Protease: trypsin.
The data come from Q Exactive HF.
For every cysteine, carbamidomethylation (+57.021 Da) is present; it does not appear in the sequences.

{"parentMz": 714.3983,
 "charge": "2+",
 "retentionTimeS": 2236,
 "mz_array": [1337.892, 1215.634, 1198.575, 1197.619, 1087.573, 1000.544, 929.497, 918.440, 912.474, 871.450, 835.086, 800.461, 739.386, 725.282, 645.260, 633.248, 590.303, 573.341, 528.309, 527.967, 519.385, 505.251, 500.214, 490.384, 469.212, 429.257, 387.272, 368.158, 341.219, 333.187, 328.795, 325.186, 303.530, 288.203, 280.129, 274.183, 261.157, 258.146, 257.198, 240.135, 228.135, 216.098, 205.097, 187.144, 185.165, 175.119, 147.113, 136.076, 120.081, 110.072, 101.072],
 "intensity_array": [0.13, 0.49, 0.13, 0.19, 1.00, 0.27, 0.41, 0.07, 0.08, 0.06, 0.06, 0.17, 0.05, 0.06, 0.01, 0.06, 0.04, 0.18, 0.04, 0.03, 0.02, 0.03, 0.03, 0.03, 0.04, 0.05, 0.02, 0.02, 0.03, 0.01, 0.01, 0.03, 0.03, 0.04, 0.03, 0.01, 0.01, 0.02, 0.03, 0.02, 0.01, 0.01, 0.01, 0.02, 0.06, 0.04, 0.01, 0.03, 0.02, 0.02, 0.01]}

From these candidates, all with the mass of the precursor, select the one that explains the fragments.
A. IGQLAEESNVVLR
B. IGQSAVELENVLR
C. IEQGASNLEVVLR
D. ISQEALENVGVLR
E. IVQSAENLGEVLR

Option: E; peptide: IVQSAENLGEVLR. b and y ion matches: 3 for A, 3 for B, 3 for C, 3 for D and 11 for E.

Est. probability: 99%
Peak annotations:
mz,ion
101.072,Imm-Q
175.119,y1
185.165,a2
216.098,internal QS
228.135,internal VQ
288.203,y2
341.219,b3
387.272,y3
573.341,y5
800.461,y7
912.474,b9
929.497,y8
1000.544,y9
1087.573,y10
1197.619,y11-H2O
1215.634,y11